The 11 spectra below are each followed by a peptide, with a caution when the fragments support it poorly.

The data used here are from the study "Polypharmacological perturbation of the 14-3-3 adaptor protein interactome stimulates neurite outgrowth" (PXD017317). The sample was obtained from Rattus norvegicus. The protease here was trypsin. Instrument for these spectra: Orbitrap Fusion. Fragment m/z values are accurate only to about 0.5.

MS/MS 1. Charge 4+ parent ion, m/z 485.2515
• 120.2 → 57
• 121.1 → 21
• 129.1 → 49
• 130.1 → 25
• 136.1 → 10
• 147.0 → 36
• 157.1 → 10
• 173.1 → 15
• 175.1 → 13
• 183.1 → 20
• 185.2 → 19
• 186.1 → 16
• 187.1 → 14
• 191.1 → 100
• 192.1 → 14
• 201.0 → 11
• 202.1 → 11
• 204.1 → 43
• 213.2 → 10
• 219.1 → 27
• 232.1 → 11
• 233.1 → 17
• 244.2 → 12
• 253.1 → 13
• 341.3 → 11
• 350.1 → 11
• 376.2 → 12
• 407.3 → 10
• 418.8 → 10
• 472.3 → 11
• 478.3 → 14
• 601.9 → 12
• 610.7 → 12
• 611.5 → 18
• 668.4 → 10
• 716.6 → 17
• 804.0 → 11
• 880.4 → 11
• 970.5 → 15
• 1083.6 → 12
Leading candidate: AFLSSPDHLNRPINGN(deam)GK
Confidence: fairly high, 95%
Fragment matches: imm F at 120.2, y1-18 at 129.1, y1 at 147.0, a2 at 191.1, y2 at 204.1, b2 at 219.1, y4 at 376.2, y12(2+) or b12(2+) at 668.4, y15(2+) at 804.0, y9 at 970.5, y10 at 1083.6

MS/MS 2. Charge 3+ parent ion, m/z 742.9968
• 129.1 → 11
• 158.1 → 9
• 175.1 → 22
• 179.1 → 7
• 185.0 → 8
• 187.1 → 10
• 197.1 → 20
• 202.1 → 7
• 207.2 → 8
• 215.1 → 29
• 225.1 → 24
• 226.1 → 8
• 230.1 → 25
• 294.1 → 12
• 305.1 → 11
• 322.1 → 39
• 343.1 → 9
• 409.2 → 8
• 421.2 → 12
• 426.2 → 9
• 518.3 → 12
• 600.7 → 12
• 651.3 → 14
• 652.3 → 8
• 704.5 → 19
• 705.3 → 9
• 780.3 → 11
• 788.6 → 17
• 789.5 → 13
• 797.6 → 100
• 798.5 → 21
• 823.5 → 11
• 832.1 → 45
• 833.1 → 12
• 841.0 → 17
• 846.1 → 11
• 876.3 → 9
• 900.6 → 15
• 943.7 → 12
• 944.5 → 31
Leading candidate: ELSHS(ph)PPRDNSFESLEFR
Confidence: medium, 75%
Also possible: ELS(ph)HSPPRDNSFESLEFR [very low, 25%]
The fragments leave the site open.
Fragment matches for the leading candidate: y1-17 at 158.1, y1 at 175.1, a2 at 215.1, b2-18 at 225.1, y2-17 at 305.1, y2 at 322.1, y5 at 651.3, y5 13C at 652.3, y6 at 780.3, y13-18(2+) or b13(2+) at 788.6, y13(2+) at 797.6, b14-18(2+) at 823.5, y14-98(2+) or b14(2+) at 832.1, y15-98(2+) at 900.6

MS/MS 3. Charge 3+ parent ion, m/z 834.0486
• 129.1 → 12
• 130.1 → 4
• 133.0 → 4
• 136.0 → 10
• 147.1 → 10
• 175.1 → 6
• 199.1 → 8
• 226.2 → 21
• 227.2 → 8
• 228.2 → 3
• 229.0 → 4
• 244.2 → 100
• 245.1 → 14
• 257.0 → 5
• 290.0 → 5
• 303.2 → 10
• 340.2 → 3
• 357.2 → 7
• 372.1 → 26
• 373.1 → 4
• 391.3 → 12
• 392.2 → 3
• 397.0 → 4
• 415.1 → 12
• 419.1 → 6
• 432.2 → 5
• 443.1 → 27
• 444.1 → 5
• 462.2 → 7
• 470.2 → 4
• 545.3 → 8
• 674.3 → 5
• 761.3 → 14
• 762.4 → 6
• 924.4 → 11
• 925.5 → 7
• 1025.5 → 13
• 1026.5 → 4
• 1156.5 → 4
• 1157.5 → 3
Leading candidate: ILNEIDAGVC(cam)EEMTYSEIEQR via the M+1 peak
Confidence: high, 98%
Fragment matches: imm Y at 136.0, y1 at 175.1, b2 at 227.2, y2 at 303.2, y3-17 at 415.1, y3 at 432.2, b4 at 470.2, y4 at 545.3, y5 at 674.3, y6 at 761.3, y6 13C at 762.4, y7 at 924.4, y8 at 1025.5, y8 13C at 1026.5, y9 at 1156.5, y9 13C at 1157.5

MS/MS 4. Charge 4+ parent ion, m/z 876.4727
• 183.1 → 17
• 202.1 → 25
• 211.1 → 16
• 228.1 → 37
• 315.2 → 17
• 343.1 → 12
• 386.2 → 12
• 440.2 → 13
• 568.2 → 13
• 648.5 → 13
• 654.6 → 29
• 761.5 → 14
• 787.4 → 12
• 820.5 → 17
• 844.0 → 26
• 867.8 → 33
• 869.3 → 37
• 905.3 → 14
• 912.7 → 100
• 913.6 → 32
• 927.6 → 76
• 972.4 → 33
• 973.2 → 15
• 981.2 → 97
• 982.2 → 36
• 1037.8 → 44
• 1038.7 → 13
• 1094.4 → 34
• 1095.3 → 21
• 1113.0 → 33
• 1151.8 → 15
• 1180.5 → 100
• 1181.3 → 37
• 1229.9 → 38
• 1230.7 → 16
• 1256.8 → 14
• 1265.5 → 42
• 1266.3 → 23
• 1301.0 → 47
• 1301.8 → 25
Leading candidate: LNSSSVSNLAAVGDLLHSSQ(deam)ASLTAALGLRPAPAGR
Confidence: low, 45%
Also possible: LNSSSVSNLAAVGDLLHSSQASLTAALGLRPAPAGR via the M+1 peak [very low, 30%]; LNSSSVSN(deam)LAAVGDLLHSSQASLTAALGLRPAPAGR [very low, 5%]
Fragment matches for the leading candidate: b2-17 at 211.1, b2 at 228.1, b3 at 315.2, y6 at 568.2, y16(2+) or a8 at 761.5, y24(3+) at 787.4, y8-17 or y25(3+) at 820.5, y27(3+) at 867.8, y18(2+) at 869.3, y19(2+) at 912.7, y20(2+) at 981.2, y21(2+) at 1037.8, y22(2+) at 1094.4, y24(2+) at 1180.5, y25(2+) at 1229.9, y26-18(2+) at 1256.8, y26(2+) at 1265.5, y27(2+) at 1301.0

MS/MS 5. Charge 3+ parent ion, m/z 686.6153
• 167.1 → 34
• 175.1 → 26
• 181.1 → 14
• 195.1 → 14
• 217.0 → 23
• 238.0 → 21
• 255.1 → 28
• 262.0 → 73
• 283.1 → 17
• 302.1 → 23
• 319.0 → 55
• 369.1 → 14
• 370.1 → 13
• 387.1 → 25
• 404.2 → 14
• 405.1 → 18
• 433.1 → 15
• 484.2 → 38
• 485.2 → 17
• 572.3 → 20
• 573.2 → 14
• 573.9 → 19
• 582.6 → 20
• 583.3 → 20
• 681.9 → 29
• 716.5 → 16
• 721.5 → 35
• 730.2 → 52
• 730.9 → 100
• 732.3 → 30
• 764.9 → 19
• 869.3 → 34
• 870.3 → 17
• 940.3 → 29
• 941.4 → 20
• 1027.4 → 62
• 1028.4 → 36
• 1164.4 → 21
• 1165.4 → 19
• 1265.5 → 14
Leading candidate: M(ox)NGLPS(ph)PTHSAHC(cam)SFYR
Confidence: fairly high, 95%
Fragment matches: y1 at 175.1, b2 at 262.0, b3-17 at 302.1, b3 at 319.0, a4 at 404.2, y3 at 485.2, y4 at 572.3, y9(2+) at 582.6, y11(2+) at 681.9, y12-98(2+) at 716.5, y5 at 732.3, y13-98(2+) at 764.9, y6 at 869.3, y7 at 940.3, y7 13C at 941.4, y8 at 1027.4, y8 13C at 1028.4, y9 at 1164.4, y9 13C at 1165.4, y10 at 1265.5

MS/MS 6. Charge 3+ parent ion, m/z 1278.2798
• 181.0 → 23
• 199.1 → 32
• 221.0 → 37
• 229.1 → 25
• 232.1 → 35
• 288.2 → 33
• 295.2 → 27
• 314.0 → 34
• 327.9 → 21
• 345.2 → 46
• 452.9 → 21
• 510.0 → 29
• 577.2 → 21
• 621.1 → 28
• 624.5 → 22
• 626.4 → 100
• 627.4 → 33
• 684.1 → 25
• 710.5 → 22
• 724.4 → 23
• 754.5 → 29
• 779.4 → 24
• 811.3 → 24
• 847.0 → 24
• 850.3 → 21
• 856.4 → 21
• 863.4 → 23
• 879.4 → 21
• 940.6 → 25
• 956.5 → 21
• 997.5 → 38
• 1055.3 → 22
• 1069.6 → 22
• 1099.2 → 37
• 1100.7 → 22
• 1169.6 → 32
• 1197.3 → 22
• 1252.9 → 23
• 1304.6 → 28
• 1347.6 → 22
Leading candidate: TFTPIPC(cam)SEFAASIDPTEVGPQSTEATGEGQPLALGR via the M+1 peak
Confidence: fairly high, 85%
Fragment matches: a2 at 221.0, y2 at 232.1, y6(2+) at 314.0, y3 at 345.2, y6 at 626.4, y6 13C at 627.4, y7 at 754.5, y8 at 811.3, y17(2+) at 856.4, y9 at 940.6, y10 at 997.5, b21-18(2+) at 1100.7, y12 at 1169.6, b12-18 at 1304.6

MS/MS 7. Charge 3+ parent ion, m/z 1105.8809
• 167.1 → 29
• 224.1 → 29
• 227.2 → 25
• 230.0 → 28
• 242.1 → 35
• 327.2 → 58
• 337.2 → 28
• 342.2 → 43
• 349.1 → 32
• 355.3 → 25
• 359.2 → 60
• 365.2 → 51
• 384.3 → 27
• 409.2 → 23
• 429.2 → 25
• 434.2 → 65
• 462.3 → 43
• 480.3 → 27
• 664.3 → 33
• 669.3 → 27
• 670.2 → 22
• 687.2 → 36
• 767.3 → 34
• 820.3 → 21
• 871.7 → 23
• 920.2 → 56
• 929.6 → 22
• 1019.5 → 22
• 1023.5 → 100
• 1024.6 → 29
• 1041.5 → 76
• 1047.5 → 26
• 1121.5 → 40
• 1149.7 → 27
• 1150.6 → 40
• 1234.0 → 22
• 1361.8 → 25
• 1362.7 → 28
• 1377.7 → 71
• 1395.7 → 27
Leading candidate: LNNLSPASHLASSSPPPGLPSGLPSGLPSGS(ph)PSR
Confidence: low, 60%
Also possible: LNNLSPASHLASSSPPPGLPSGLPSGLPS(ph)GSPSR [very low, 25%]
The fragments leave the site open.
Fragment matches for the leading candidate: b3 at 342.2, y3 at 359.2, y7(2+) at 384.3, y7-98 at 669.3, y7 at 767.3, y19-98(2+) or y18(2+) at 871.7, y20-98(2+) or y19(2+) at 920.2, a10 at 1019.5, y11-98 at 1023.5, b22(2+) at 1041.5, b10 at 1047.5, y11 at 1121.5, b14-18 or y14-17 at 1361.8, b14-17 at 1362.7, y15-98 at 1377.7, b30(2+) at 1395.7

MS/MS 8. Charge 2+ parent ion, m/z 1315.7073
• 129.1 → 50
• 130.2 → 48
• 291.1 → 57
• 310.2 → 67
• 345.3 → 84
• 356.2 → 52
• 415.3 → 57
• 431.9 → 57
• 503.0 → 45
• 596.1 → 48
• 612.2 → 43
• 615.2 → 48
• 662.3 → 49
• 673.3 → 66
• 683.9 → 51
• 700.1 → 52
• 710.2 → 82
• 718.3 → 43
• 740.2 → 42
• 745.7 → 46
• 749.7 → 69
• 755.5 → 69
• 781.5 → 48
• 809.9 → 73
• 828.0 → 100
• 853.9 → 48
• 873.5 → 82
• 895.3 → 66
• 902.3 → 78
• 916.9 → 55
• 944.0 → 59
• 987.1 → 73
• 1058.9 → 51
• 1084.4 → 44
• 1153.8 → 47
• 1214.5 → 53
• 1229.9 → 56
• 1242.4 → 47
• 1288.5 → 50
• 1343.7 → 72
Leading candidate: TAHSFEQVLTDITEAIKLETGVVK via the M+1 peak
Confidence: fairly high, 90%
Fragment matches: y1-18 at 129.1, b3 at 310.2, y3 at 345.3, b6 at 673.3, y8 at 873.5, b23(2+) at 1242.4

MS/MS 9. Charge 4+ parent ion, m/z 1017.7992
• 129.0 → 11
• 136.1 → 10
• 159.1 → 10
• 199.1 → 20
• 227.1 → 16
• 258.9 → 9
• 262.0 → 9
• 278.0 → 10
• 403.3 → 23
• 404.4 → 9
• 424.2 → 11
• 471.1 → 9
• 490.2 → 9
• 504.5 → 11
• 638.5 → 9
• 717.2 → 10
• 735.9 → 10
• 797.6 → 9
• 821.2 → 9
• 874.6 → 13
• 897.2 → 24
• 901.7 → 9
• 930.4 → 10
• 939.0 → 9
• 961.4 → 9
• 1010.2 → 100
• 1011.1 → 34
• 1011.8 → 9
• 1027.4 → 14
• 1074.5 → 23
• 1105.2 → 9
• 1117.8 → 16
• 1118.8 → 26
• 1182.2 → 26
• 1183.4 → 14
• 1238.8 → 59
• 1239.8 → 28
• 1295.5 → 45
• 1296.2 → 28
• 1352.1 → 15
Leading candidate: LLQGATFEEVYNIILESKPEPQVELVVSRPIGDMPR via the M+1 peak
Confidence: fairly high, 85%
Fragment matches: imm Y at 136.1, a2 at 199.1, b2 at 227.1, y3 at 403.3, y3 13C at 404.4, y16(2+) at 897.2, y24(3+) at 901.7, y18(2+) at 1010.2, y19(2+) at 1074.5, y20(2+) at 1117.8, y21(2+) at 1182.2, y22(2+) at 1238.8, y23(2+) at 1295.5, y24(2+) at 1352.1

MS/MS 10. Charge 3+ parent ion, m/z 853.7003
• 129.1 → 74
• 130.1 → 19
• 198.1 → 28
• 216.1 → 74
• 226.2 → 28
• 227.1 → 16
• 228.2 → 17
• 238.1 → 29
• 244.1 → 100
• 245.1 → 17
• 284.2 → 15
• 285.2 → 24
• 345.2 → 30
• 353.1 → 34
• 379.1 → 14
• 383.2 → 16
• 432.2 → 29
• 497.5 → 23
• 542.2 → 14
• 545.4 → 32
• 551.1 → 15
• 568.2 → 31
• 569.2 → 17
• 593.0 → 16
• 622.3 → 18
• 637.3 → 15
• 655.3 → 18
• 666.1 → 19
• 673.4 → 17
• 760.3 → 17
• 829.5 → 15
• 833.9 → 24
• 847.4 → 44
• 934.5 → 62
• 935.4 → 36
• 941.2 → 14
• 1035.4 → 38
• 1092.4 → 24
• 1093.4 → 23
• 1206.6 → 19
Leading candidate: SKS(ph)PADSGNDQDANGTSSSQLSTPK
Confidence: fairly high, 95%
Fragment matches: y1-18 at 129.1, b2-18 at 198.1, b2 at 216.1, y2-18 at 226.2, y2 at 244.1, y3 at 345.2, b3 at 383.2, y4 at 432.2, y5 at 545.4, b5 at 551.1, b6-98 at 568.2, b12-98(2+) at 593.0, b7-98 or y6-18 at 655.3, b6 at 666.1, y6 at 673.4, y7 at 760.3, y8-18 at 829.5, y8 at 847.4, y9 at 934.5, y9 13C at 935.4, y10 at 1035.4, y11 at 1092.4, y12 at 1206.6

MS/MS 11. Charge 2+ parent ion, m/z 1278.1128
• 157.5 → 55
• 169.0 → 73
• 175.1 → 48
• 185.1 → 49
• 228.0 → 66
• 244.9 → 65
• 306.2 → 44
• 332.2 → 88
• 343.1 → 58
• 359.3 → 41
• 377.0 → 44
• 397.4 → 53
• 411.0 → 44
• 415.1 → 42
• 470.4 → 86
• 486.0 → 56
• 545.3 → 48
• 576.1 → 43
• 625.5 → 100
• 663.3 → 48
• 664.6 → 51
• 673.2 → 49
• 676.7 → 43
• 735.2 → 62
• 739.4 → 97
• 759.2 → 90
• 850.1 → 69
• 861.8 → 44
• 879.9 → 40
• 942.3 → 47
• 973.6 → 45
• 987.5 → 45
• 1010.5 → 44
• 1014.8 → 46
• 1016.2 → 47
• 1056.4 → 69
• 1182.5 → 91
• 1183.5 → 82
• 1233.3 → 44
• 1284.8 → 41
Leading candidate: IDNEPAYLDILDTAGQAEFTAMR via the M+1 peak
Confidence: fairly high, 85%
Fragment matches: y1 at 175.1, y2 at 306.2, b3 at 343.1, y3 at 377.0, y5 at 625.5, y9 at 1010.5, y11 at 1182.5, y11 13C at 1183.5